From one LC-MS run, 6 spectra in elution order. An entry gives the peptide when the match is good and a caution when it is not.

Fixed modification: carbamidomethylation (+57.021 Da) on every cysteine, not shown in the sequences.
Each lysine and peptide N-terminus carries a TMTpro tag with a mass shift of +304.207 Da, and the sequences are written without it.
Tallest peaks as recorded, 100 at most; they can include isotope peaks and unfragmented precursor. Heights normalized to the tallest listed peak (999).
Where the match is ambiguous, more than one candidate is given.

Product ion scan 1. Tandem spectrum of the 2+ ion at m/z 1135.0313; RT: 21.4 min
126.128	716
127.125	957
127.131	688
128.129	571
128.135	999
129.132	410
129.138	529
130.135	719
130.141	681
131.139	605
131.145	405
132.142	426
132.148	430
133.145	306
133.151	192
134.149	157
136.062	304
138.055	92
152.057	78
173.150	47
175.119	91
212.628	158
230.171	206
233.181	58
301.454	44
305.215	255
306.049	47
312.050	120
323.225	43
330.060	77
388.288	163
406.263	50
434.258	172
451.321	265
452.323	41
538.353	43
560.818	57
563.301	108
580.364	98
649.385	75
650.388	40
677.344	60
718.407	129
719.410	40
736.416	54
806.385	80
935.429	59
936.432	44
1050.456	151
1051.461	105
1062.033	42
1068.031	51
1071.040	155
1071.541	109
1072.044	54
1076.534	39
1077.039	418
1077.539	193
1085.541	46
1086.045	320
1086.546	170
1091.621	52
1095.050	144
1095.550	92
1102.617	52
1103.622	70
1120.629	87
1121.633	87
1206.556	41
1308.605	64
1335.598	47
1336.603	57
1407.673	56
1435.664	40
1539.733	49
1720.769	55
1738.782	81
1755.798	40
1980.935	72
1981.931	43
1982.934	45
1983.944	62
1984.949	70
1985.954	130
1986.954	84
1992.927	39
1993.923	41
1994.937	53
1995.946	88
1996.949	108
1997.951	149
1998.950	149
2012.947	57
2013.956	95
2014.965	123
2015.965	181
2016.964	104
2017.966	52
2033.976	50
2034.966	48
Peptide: EENEEDREVSS(ph)EK picked at isotope +1, highly likely, 85%; or EENEEDREVS(ph)SEK picked at isotope +1, less likely, 10%
Localization is not certain.
Theoretical neutral mass: 2267.0452 Da | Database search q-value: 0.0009
Identified fragments for the first candidate:
451.321: y1
580.364: y2
434.258: b1
563.301: b2
677.344: b3
806.385: b4
935.429: b5
1050.456: b6
1206.556: b7
1335.598: b8
649.385: y3-H3PO4
736.416: y4-H3PO4
1120.629: y7-H3PO4
560.818: y7-H3PO4^2
406.263: a1
1085.541: precursor-H3PO4^2
305.215: intact tag
126.128: reporter
127.125: reporter
127.131: reporter
128.129: reporter
128.135: reporter
129.132: reporter
129.138: reporter
130.135: reporter
130.141: reporter
131.139: reporter
131.145: reporter
132.142: reporter
132.148: reporter
133.145: reporter
133.151: reporter
134.149: reporter
452.323: y1 13C
650.388: y3-H3PO4 13C
936.432: b5 13C
1051.461: b6 13C
1086.045: precursor-H3PO4^2 13C
1086.546: precursor-H3PO4^2 13C2
1121.633: y7-H3PO4 13C
1336.603: b8 13C

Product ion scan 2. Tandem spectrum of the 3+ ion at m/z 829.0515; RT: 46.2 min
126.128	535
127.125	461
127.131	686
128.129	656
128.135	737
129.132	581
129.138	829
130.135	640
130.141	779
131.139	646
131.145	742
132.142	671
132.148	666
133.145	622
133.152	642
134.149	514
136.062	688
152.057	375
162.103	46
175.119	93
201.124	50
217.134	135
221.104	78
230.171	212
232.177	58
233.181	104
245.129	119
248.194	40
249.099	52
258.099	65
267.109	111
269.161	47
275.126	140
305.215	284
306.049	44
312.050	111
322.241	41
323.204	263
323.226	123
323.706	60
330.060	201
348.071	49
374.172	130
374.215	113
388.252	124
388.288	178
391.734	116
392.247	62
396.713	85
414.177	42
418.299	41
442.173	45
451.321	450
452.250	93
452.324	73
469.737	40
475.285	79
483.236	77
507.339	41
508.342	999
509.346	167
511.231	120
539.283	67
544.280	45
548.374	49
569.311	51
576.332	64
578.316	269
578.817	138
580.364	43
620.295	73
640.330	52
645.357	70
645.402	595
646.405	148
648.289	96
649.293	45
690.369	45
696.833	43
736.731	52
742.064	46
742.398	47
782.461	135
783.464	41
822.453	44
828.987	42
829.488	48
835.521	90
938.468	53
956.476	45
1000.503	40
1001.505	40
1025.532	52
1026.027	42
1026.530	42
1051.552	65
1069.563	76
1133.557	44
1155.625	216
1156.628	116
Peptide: M(ox)STS(ph)QNS(ph)IPFEHHGK picked at isotope +1, highly likely, 90%
Theoretical neutral mass: 2483.1203 Da | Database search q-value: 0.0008
Identified fragments:
451.321: y1
508.342: y2
645.402: y3
323.204: y3^2
782.461: y4
391.734: y4^2
1155.625: y7
578.316: y7^2
649.293: y13^3
452.250: b1
539.283: b2
640.330: b3
569.311: y7-H2O^2
475.285: b2-CH4SO
576.332: b3-CH4SO
374.172: internal PFE
414.177: internal FEH
511.231: internal PFEH
648.289: internal PFEHH
305.215: intact tag
126.128: reporter
127.125: reporter
127.131: reporter
128.129: reporter
128.135: reporter
129.132: reporter
129.138: reporter
130.135: reporter
130.141: reporter
131.139: reporter
131.145: reporter
132.142: reporter
132.148: reporter
133.145: reporter
133.152: reporter
134.149: reporter
323.706: y3^2 13C
452.324: y1 13C
509.346: y2 13C
578.817: y7^2 13C
646.405: y3 13C
783.464: y4 13C
1156.628: y7 13C

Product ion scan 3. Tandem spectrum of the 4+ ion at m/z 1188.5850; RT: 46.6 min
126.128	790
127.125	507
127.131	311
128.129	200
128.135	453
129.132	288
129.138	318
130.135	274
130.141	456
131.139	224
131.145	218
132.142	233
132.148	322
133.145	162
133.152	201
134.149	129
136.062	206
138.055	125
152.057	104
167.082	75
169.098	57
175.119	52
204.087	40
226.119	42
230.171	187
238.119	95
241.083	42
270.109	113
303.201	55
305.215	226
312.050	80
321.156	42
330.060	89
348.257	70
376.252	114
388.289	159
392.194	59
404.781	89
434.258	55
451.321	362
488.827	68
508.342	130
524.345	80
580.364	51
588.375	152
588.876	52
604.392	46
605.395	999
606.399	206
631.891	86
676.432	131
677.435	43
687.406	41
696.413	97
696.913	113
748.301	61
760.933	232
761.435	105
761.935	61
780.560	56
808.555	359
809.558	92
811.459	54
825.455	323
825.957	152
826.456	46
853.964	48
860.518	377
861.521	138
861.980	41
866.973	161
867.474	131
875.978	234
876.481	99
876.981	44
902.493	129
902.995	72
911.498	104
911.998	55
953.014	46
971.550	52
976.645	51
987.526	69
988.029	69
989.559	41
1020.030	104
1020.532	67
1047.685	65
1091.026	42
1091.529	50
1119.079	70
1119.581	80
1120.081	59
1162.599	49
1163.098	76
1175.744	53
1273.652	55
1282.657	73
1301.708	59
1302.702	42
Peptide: AKPAAQSEEETATS(ph)PAASPTPQSAERS(ph)PSQEPSAPGK picked at isotope +1, less likely, 35%; or AKPAAQSEEETAT(ph)SPAASPTPQSAERS(ph)PSQEPSAPGK picked at isotope +1, less likely, 25%; or AKPAAQSEEET(ph)ATSPAASPTPQSAERS(ph)PSQEPSAPGK picked at isotope +1, less likely, 20%
Localization is not certain.
Identified fragments for the first candidate:
451.321: y1
508.342: y2
605.395: y3
303.201: y3^2
676.432: y4
860.518: y6
989.559: y7
1301.708: y10
376.252: b1
808.555: b2
404.781: b2^2
976.645: b4
488.827: b4^2
1047.685: b5
524.345: b5^2
1175.744: b6
588.375: b6^2
631.891: b7^2
696.413: b8^2
760.933: b9^2
825.455: b10^2
875.978: b11^2
911.498: b12^2
971.550: y7-H2O
1020.030: y17-H3PO4^2
1119.079: y19-H3PO4^2
1162.599: y20-H3PO4^2
687.406: b8-H2O^2
866.973: b11-H2O^2
902.493: b12-H2O^2
953.014: b13-H2O^2
348.257: a1
780.560: a2
169.098: internal PA
226.119: internal PQ
305.215: intact tag
126.128: reporter
127.125: reporter
127.131: reporter
128.129: reporter
128.135: reporter
129.132: reporter
129.138: reporter
130.135: reporter
130.141: reporter
131.139: reporter
131.145: reporter
132.142: reporter
132.148: reporter
133.145: reporter
133.152: reporter
134.149: reporter
588.876: b6^2 13C
606.399: y3 13C
677.435: y4 13C
696.913: b8^2 13C
761.435: b9^2 13C
761.935: b9^2 13C2
809.558: b2 13C
825.957: b10^2 13C
826.456: b10^2 13C2
861.521: y6 13C
867.474: b11-H2O^2 13C
876.481: b11^2 13C
876.981: b11^2 13C2
902.995: b12-H2O^2 13C
911.998: b12^2 13C
1020.532: y17-H3PO4^2 13C
1119.581: y19-H3PO4^2 13C
1120.081: y19-H3PO4^2 13C2
1163.098: y20-H3PO4^2 13C
1302.702: y10 13C

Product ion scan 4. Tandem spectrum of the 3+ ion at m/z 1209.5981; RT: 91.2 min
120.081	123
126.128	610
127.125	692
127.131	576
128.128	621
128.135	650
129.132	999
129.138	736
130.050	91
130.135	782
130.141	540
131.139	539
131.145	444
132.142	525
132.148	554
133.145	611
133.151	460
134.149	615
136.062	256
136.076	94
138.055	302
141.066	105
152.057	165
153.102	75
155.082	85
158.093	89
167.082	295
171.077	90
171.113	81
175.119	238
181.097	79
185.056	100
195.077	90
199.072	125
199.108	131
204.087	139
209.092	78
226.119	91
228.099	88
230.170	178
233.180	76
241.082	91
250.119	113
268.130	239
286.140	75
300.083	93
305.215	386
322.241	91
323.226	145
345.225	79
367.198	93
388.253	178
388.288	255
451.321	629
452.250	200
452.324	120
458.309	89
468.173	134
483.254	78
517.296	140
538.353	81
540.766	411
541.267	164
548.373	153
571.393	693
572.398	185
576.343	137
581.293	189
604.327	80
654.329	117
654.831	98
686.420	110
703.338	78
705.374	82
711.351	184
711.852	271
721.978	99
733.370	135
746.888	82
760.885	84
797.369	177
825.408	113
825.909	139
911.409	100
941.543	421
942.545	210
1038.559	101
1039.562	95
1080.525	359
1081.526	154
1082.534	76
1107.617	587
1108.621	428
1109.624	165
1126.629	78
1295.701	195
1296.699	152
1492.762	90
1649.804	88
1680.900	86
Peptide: RDTSSNDINGGVEPTPSTVSTPS(ph)PSADLLGLR picked at isotope +2, almost certain, 98%
Theoretical neutral mass: 3623.7641 Da
Identified fragments:
175.119: y1
345.225: y3
458.309: y4
571.393: y5
686.420: y6
941.543: y9
576.343: b2
483.254: b6^2
1080.525: b7
540.766: b7^2
654.329: b9^2
711.351: b11^2
760.885: b12^2
1649.804: b13
825.408: b13^2
158.093: y1-NH3
1107.617: y11-H3PO4
1295.701: y13-H3PO4
268.130: internal GVE-H2O
286.140: internal GVE
305.215: intact tag
126.128: reporter
127.125: reporter
127.131: reporter
128.128: reporter
128.135: reporter
129.132: reporter
129.138: reporter
130.135: reporter
130.141: reporter
131.139: reporter
131.145: reporter
132.142: reporter
132.148: reporter
133.145: reporter
133.151: reporter
134.149: reporter
541.267: b7^2 13C
572.398: y5 13C
654.831: b9^2 13C
711.852: b11^2 13C
825.909: b13^2 13C
942.545: y9 13C
1081.526: b7 13C
1082.534: b7 13C2
1108.621: y11-H3PO4 13C
1109.624: y11-H3PO4 13C2
1296.699: y13-H3PO4 13C

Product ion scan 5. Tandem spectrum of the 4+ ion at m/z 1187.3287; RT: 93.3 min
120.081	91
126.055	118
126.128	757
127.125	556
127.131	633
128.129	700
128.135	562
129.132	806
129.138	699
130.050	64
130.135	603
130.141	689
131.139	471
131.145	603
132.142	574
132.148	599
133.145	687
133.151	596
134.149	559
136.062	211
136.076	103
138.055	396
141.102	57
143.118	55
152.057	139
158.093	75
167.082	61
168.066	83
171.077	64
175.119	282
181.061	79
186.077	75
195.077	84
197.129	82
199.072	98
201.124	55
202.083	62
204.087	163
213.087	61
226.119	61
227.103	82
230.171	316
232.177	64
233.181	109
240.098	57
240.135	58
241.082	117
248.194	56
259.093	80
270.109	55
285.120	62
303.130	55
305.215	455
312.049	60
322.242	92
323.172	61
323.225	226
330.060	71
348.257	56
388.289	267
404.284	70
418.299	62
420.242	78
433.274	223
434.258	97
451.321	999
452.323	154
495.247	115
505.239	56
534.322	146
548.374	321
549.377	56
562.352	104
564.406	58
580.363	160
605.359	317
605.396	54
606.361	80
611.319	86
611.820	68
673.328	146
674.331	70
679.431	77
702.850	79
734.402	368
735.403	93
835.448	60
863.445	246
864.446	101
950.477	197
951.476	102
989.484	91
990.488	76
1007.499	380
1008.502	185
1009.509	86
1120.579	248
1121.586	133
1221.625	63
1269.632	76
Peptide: QTAEESGITNS(ph)ASS(ph)TLLSEYNVTNNSIALRTPRTPASQDR picked at isotope +2, less likely, 10%; or QTAEESGITNS(ph)AS(ph)STLLSEYNVTNNSIALRTPRTPASQDR picked at isotope +2, less likely, 10%; or QTAEESGITNS(ph)ASSTLLS(ph)EYNVTNNSIALRTPRTPASQDR picked at isotope +2, less likely, 10%; or QTAEESGITNS(ph)ASST(ph)LLSEYNVTNNSIALRTPRTPASQDR picked at isotope +2, less likely, 10%
Localization is not certain.
Identified fragments for the first candidate:
175.119: y1
505.239: y4
673.328: y6
433.274: b1
534.322: b2
605.359: b3
734.402: b4
863.445: b5
950.477: b6
1007.499: b7
1120.579: b8
1221.625: b9
158.093: y1-NH3
989.484: b7-H2O
835.448: a5
136.076: immonium Y
305.215: intact tag
126.128: reporter
127.125: reporter
127.131: reporter
128.129: reporter
128.135: reporter
129.132: reporter
129.138: reporter
130.135: reporter
130.141: reporter
131.139: reporter
131.145: reporter
132.142: reporter
132.148: reporter
133.145: reporter
133.151: reporter
134.149: reporter
606.361: b3 13C
674.331: y6 13C
735.403: b4 13C
864.446: b5 13C
951.476: b6 13C
990.488: b7-H2O 13C
1008.502: b7 13C
1009.509: b7 13C2
1121.586: b8 13C

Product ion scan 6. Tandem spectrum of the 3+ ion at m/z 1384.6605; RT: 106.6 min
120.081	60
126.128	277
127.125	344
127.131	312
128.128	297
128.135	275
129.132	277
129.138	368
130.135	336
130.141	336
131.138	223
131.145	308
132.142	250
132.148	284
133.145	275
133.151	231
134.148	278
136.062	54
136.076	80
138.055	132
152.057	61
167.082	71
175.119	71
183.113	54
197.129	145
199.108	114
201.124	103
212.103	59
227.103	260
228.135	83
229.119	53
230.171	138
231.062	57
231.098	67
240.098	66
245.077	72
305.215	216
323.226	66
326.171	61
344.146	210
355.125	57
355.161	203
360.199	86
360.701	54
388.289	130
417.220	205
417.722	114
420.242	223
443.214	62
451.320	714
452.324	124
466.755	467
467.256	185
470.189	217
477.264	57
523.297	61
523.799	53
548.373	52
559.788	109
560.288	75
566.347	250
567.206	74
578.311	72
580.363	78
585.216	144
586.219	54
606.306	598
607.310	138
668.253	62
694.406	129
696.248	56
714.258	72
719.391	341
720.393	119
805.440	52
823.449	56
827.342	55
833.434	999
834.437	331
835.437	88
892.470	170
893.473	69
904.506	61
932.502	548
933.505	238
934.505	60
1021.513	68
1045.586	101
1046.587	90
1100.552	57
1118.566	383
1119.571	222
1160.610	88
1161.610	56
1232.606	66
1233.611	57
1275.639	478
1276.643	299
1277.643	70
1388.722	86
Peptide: DGELNVLDDILTEVPEQDDELYNPES(ph)EQDK picked at isotope +2, almost certain, 98%
Theoretical neutral mass: 4148.9336 Da | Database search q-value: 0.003
Identified fragments:
451.320: y1
566.347: y2
694.406: y3
823.449: y4
420.242: b1
477.264: b2
606.306: b3
719.391: b4
833.434: b5
932.502: b6
1045.586: b7
1160.610: b8
1275.639: b9
1388.722: b10
805.440: y4-H2O
892.470: y5-H3PO4
1021.513: y6-H3PO4
1118.566: y7-H3PO4
559.788: y7-H3PO4^2
1232.606: y8-H3PO4
578.311: a3
904.506: a6
197.129: internal VP
199.108: internal PE-CO
201.124: internal LD-CO
212.103: internal NP
227.103: internal PE
228.135: internal LN
229.119: internal LD
231.062: internal DD
231.098: internal TE
245.077: internal DE
326.171: internal EVP
344.146: internal LDD
355.161: internal PEQ
443.214: internal VLDD
470.189: internal PEQD
585.216: internal PEQDD
714.258: internal PEQDDE
136.076: immonium Y
305.215: intact tag
126.128: reporter
127.125: reporter
127.131: reporter
128.128: reporter
128.135: reporter
129.132: reporter
129.138: reporter
130.135: reporter
130.141: reporter
131.138: reporter
131.145: reporter
132.142: reporter
132.148: reporter
133.145: reporter
133.151: reporter
134.148: reporter
452.324: y1 13C
560.288: y7-H3PO4^2 13C
586.219: internal PEQDD 13C
607.310: b3 13C
720.393: b4 13C
834.437: b5 13C
835.437: b5 13C2
893.473: y5-H3PO4 13C
933.505: b6 13C
934.505: b6 13C2
1046.587: b7 13C
1119.571: y7-H3PO4 13C
1161.610: b8 13C
1233.611: y8-H3PO4 13C
1276.643: b9 13C
1277.643: b9 13C2

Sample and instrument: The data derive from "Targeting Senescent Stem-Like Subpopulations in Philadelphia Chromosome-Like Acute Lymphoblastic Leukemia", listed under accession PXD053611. Sample species: Mus musculus. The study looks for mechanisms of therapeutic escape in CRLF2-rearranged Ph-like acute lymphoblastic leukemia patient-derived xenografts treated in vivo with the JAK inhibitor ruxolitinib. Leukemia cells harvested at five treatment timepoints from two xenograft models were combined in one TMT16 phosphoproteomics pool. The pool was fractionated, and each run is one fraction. Sample details: run type: fraction series; material: leukemia cells from xenograft; health: CRLF2-rearranged Ph-like B-cell acute lymphoblastic leukemia; treatment: ruxolitinib in vivo; extract: TiO2 phosphopeptide enrichment; mixed channels: ruxolitinib 0, 3, 7, 28, 56 days in two xenograft models; fraction: 3. The peptides result from digestion with trypsin. The instrument was Q Exactive HF, and the fragmentation method was HCD.